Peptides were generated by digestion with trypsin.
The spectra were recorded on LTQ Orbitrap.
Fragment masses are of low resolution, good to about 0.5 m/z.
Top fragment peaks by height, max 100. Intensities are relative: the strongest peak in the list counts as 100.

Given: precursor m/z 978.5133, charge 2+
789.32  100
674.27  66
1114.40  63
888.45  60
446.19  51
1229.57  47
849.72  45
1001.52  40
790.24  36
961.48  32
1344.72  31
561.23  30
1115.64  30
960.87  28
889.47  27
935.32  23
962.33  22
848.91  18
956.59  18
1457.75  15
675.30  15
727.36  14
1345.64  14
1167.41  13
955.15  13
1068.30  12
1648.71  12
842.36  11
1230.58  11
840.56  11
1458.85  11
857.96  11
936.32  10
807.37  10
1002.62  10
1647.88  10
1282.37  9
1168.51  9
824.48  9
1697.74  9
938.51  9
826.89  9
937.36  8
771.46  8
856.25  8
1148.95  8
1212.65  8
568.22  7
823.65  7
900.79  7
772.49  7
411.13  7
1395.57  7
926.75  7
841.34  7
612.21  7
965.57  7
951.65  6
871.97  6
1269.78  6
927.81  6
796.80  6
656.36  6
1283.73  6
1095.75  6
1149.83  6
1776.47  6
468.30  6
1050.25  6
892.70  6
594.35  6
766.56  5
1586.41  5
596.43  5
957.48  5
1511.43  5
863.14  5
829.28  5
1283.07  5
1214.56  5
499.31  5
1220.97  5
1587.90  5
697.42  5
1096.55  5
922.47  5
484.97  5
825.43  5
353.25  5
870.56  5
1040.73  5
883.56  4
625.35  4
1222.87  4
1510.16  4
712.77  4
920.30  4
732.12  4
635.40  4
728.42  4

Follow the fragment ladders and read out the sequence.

Converting the precursor at m/z 978.5133 (2+) to neutral mass gives 1955.012 Da.

The y series is read from the C-terminus and starts from water plus a proton (19.018):
y ion 446.19: +427.17 = an unread stretch
y ion 561.23: +115.04 = D
y ion 674.27: +113.04 = L/I
y ion 789.32: +115.05 = D
y ion 888.45: +99.13 = V
y ion 1001.52: +113.07 = L/I
y ion 1114.40: +112.88 = L/I
y ion 1229.57: +115.17 = D
y ion 1344.72: +115.15 = D
y ion 1457.75: +113.03 = L/I
Whole peptide (MH+) minus the last y ion: 498.27 = an unread stretch

b series, N-terminal end first, starting from the mass of a proton (1.007):
b ion 499.31: +498.30 = an unread stretch
b ion 612.21: +112.90 = L/I
b ion 727.36: +115.15 = D
b ion 842.36: +115.00 = D
b ion 1395.57: +553.21 = an unread stretch
b ion 1647.88: +252.31 = possibly D + H
Step from the last b ion to MH+ less water: 290.13 = an unread stretch

Given the precursor mass, the b ion at 1647.88 and the y ion at 446.19 break bonds that are 137.04 apart: H

That gives [gap 498.30]LDDLLVDLDH[gap 290.13]; these steps do not settle the rest. Any L could be I.

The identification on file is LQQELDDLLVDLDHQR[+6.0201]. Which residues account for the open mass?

LQQE weighs 498.244, for the gap of 498.30.
QR[+6.0201] weighs 290.180, for the gap of 290.13.
Peptide mass: 1955.006 Da (calculated).

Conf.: 99%
Matched peaks: 789.32 is y6 | 674.27 is y5 | 1114.40 is y9 | 888.45 is y7 | 446.19 is y3 | 1229.57 is y10 | 1001.52 is y8 | 790.24 is y6 iso1 | 1344.72 is y11 | 561.23 is y4 | 889.47 is y7 iso1 | 848.91 is y14-18(2+) | 1457.75 is y12 | 675.30 is y5 iso1 | 727.36 is b6 | 1345.64 is y11 iso1 | 1648.71 is b14 iso1 | 842.36 is b7 | 1230.58 is y10 iso1 | 1458.85 is y12 iso1 | 857.96 is y14(2+) | 1002.62 is y8 iso1 | 1647.88 is b14 | 824.48 is b14(2+) or b7-18 | 1697.74 is y14-17 | 1212.65 is y10-17 | 1395.57 is b12 | 612.21 is b5 | 656.36 is y5-18 | 594.35 is b5-18 | 499.31 is b4 | 353.25 is b3-17 | 728.42 is b6 iso1